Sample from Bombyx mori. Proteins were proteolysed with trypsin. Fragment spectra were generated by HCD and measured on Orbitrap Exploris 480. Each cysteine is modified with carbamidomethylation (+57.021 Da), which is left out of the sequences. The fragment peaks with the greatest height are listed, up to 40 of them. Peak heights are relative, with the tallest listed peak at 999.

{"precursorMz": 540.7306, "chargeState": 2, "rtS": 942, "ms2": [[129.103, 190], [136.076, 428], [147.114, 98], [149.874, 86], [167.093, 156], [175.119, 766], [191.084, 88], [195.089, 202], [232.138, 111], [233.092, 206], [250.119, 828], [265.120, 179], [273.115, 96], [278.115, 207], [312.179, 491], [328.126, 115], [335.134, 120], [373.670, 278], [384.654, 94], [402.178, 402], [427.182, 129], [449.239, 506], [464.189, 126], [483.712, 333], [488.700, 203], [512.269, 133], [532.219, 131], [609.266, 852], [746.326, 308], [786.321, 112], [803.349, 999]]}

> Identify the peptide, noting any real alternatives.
{"NYGHCHHR": "99%"}

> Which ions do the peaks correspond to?
ion	m/z
imm Y	136.076
internal-GH-CO	167.093
y1	175.119
internal-GH	195.089
a2	250.119
b2	278.115
y2	312.179
b3	335.134
y5^2	373.670
y6^2	402.178
y3	449.239
y7^2	483.712
prec-NH3^2	532.219
y4	609.266
y5	746.326
y6-NH3	786.321
y6	803.349

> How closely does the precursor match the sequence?
Referenced to the computed m/z of 540.7307, the error is -0.1 ppm.

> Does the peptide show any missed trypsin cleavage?
Zero.